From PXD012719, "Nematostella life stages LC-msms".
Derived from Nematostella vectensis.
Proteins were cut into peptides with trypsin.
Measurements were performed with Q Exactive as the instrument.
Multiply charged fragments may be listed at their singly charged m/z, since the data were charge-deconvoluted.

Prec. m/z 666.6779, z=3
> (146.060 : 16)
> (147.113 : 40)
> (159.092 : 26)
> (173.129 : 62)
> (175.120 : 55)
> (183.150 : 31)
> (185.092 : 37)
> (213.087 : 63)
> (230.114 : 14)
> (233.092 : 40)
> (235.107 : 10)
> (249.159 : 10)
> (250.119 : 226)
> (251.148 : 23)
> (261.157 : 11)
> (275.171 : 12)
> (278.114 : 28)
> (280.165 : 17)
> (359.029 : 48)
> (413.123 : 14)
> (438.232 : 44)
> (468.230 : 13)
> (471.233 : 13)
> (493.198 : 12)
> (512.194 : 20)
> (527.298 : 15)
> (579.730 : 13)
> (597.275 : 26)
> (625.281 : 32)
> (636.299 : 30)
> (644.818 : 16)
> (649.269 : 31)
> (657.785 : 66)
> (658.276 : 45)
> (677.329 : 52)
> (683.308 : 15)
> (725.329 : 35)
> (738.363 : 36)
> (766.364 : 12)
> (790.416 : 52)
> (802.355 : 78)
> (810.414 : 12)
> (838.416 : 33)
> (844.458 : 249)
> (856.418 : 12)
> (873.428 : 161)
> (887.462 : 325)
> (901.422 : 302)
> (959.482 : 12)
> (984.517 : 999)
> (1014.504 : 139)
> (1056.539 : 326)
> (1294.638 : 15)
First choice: YLLHC(cam)DVIPPLC(cam)EQLK
Match probability: 99%
Elemental formula: C90H144N22O25S2
Theoretical neutral mass: 1997.0114 Da
Mass error: +0.2 ppm
Matched intensity: 57%
Cleavages seen: 8 of 15
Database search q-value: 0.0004
Source protein: Importin subunit alpha (NEMVEDRAFT_v1g195115, A7T055)
Organism: Nematostella vectensis
Order not fixed by the main ion series: Y1-H4, C5-D6, C12-L15
Peak identities:
> (146.060 : 16) <?>
> (147.113 : 40) <y1>
> (159.092 : 26) <?>
> (173.129 : 62) <?>
> (175.120 : 55) <?>
> (183.150 : 31) <?>
> (185.092 : 37) <?>
> (213.087 : 63) <?>
> (230.114 : 14) <?>
> (233.092 : 40) <?>
> (235.107 : 10) <?>
> (249.159 : 10) <a2>
> (250.119 : 226) <?>
> (251.148 : 23) <internal-LH>
> (261.157 : 11) <?>
> (275.171 : 12) <?>
> (278.114 : 28) <?>
> (280.165 : 17) <?>
> (359.029 : 48) <?>
> (413.123 : 14) <internal-HC(cam)D>
> (438.232 : 44) <?>
> (468.230 : 13) <internal-PPLC(cam)>
> (471.233 : 13) <?>
> (493.198 : 12) <?>
> (512.194 : 20) <internal-HC(cam)DV>
> (527.298 : 15) <b4>
> (579.730 : 13) <?>
> (597.275 : 26) <?>
> (625.281 : 32) <?>
> (636.299 : 30) <?>
> (644.818 : 16) <?>
> (649.269 : 31) <?>
> (657.785 : 66) <?>
> (658.276 : 45) <?>
> (677.329 : 52) <y5>
> (683.308 : 15) <?>
> (725.329 : 35) <internal-PPLC(cam)EQ>
> (738.363 : 36) <?>
> (766.364 : 12) <?>
> (790.416 : 52) <y6>
> (802.355 : 78) <b6>
> (810.414 : 12) <?>
> (838.416 : 33) <?>
> (844.458 : 249) <?>
> (856.418 : 12) <?>
> (873.428 : 161) <a7>
> (887.462 : 325) <y7>
> (901.422 : 302) <b7>
> (959.482 : 12) <?>
> (984.517 : 999) <y8>
> (1014.504 : 139) <b8>
> (1056.539 : 326) <?>
> (1294.638 : 15) <?>